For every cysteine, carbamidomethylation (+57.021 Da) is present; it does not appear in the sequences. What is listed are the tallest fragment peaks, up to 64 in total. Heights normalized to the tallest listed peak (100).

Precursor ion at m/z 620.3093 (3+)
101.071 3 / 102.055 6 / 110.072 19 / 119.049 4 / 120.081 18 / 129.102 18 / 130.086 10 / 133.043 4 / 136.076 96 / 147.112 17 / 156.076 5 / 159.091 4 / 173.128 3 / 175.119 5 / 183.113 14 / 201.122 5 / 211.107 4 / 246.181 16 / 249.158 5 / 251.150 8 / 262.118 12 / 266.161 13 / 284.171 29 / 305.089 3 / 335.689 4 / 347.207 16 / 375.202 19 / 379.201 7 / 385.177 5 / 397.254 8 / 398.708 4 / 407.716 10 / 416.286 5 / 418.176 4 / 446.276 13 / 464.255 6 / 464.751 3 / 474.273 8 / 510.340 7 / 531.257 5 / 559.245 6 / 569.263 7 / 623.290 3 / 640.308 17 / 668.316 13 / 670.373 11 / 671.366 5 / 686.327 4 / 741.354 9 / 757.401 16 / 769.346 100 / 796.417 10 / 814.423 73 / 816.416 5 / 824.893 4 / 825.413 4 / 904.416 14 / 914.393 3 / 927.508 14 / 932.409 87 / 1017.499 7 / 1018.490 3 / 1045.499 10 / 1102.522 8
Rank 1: (pyro)-QVSDRAEYLGSCLLHK
Match confidence: near certain, 99%
Alternative assignments: n/a
Mods: cyclisation to pyroglutamate on the N-terminus
Chemical formula: C80H127N23O26S
Theoretical neutral mass: 1857.9043 Da
Explained intensity: 78%
Protein match: Long-chain-fatty-acid--CoA ligase 5 (Acsl5, Q8JZR0)
Location: 110-125
Protein's organism: Mus musculus
Measured neutral mass: 1857.906 Da
Labelled peaks:
101.071 3 = imm Q / 102.055 6 = imm E / 110.072 19 = imm H / 119.049 4 = ? / 120.081 18 = ? / 129.102 18 = y1-H2O / 130.086 10 = y1-NH3 / 133.043 4 = imm C(cam) / 136.076 96 = imm Y / 147.112 17 = y1 / 156.076 5 = ? / 159.091 4 = ? / 173.128 3 = ? / 175.119 5 = ? / 183.113 14 = a2 / 201.122 5 = ? / 211.107 4 = b2 / 246.181 16 = ? / 249.158 5 = ? / 251.150 8 = internal LH / 262.118 12 = ? / 266.161 13 = y2-H2O / 284.171 29 = y2 / 305.089 3 = internal GSC / 335.689 4 = y5++ / 347.207 16 = ? / 375.202 19 = ? / 379.201 7 = y6++ / 385.177 5 = b7++ / 397.254 8 = y3 / 398.708 4 = y7-H2O++ / 407.716 10 = y7++ / 416.286 5 = ? / 418.176 4 = internal LGSC / 446.276 13 = ? / 464.255 6 = y8++ / 464.751 3 = ? / 474.273 8 = ? / 510.340 7 = y4 / 531.257 5 = ? / 559.245 6 = ? / 569.263 7 = b5 / 623.290 3 = ? / 640.308 17 = b6 / 668.316 13 = ? / 670.373 11 = y5 / 671.366 5 = ? / 686.327 4 = ? / 741.354 9 = a7 / 757.401 16 = y6 / 769.346 100 = b7 / 796.417 10 = y7-H2O / 814.423 73 = y7 / 816.416 5 = ? / 824.893 4 = ? / 825.413 4 = ? / 904.416 14 = a8 / 914.393 3 = b8-H2O / 927.508 14 = y8 / 932.409 87 = b8 / 1017.499 7 = a9 / 1018.490 3 = ? / 1045.499 10 = b9 / 1102.522 8 = b10

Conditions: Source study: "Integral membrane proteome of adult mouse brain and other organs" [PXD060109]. The sample was sourced from Mus musculus. Protease for the digest: trypsin.